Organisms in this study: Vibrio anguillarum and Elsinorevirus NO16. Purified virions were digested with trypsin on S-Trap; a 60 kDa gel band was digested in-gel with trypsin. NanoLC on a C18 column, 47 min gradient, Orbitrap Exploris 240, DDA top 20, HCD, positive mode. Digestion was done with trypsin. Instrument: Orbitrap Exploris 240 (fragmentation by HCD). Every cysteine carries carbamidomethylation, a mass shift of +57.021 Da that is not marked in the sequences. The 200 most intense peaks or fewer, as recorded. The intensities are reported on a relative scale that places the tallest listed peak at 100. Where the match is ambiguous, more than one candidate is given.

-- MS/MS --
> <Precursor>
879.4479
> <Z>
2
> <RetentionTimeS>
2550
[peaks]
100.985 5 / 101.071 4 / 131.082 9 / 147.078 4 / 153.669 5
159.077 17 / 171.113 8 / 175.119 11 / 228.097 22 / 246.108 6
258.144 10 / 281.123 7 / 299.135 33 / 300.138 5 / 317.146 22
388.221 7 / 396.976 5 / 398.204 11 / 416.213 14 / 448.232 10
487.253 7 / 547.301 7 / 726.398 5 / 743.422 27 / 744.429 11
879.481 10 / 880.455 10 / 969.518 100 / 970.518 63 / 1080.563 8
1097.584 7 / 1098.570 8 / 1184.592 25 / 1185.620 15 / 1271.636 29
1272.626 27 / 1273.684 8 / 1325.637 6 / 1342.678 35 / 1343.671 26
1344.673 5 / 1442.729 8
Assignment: SASAVASSQPEPVVAMAR
Confidence: 99%
Calculated mass: 1756.8778 Da
Error: +2.0 ppm
Intensity explained: 83%
Backbone bonds with an ion: 12 of 17
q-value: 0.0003
Species: Vibrio anguillarum
Residues the ladder does not order: S1-A2, P10-E11, P12-V13, A15-A17
Fragment assignments:
  101.071 Imm-Q
  131.082 a2
  159.077 b2
  171.113 int(AV)
  175.119 y1
  228.097 b3-H2O
  246.108 b3
  258.144 int(SAV)
  299.135 b4-H2O
  300.138 b4-H2O iso1
  317.146 b4
  388.221 a5
  398.204 b5-H2O
  416.213 b5
  448.232 y4
  487.253 b6
  547.301 y5
  726.398 y7-NH3
  743.422 y7
  744.429 y7 iso1
  969.518 y9
  970.518 y9 iso1
  1080.563 y10-NH3
  1097.584 y10
  1184.592 y11
  1271.636 y12
  1325.637 y13-NH3
  1342.678 y13
  1343.671 y13 iso1
  1344.673 y13 iso2